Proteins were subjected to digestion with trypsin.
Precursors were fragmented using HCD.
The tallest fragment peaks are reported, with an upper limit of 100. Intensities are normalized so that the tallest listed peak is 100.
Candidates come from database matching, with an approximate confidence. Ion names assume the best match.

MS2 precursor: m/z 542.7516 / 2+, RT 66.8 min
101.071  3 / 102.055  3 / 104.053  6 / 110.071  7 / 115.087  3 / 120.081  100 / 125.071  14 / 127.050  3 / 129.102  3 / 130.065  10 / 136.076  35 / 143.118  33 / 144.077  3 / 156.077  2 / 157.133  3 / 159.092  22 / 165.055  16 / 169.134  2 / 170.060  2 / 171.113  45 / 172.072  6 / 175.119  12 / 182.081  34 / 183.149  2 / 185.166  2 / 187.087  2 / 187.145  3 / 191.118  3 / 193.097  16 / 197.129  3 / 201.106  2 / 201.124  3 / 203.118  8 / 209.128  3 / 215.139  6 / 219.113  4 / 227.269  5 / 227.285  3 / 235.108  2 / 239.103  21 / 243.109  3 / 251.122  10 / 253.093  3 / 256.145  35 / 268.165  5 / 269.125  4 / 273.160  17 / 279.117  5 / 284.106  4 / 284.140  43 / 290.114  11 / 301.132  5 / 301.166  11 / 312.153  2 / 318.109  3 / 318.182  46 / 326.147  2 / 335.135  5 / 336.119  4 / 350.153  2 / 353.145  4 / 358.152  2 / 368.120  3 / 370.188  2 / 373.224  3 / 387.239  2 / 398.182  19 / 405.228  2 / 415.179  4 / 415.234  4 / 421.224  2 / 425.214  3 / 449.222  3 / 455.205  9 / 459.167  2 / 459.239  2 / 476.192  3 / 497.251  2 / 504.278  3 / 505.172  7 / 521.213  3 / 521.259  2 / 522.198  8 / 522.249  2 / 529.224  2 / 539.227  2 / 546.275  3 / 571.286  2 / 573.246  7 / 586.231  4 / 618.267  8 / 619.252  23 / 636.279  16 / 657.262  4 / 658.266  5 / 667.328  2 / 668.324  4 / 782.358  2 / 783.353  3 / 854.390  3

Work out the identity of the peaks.
104.053: imm M; 120.081: imm F; 136.076: imm Y; 143.118: a2; 144.077: int(NG-28); 159.092: imm W; 171.113: b2; 172.072: int(NG); 182.081: y1; 191.118: int(AF-28); 219.113: int(AF); 239.103: y2; 251.122: int(FM-28); 256.145: int(PW-28); 279.117: int(FM); 284.140: int(PW); 301.132: int(WN); 318.182: b3; 335.135: y3-18; 336.119: y3-17; 350.153: int(AFM); 353.145: y3; 358.152: int(WNG); 398.182: int(PWN); 415.179: int(MPW); 421.224: a4; 449.222: b4; 455.205: int(PWNG); 521.213: y4-18; 522.198: y4-17; 529.224: int(MPWN); 539.227: y4; 546.275: b5; 619.252: y5-17; 636.279: y5

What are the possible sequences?
1) VAFMPWNGY	0.99

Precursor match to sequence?
+3.6 ppm, based on a calculated m/z of 542.7497.